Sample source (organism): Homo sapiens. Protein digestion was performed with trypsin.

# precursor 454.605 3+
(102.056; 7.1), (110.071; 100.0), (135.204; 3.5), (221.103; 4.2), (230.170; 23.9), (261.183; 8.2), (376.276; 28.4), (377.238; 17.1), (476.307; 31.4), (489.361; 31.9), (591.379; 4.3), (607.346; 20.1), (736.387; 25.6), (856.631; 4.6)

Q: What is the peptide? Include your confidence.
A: [+229.1629]-FVMEHLK[+229.1629]
Reliability: 99%
Alternative assignments: none found

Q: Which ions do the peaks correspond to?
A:
ion	m/z
immonium E	102.056
immonium H	110.071
tag ion	230.170
y1	376.276
b1	377.238
b2	476.307
y2	489.361
b3	607.346
b4	736.387

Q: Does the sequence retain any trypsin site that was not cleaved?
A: It has none.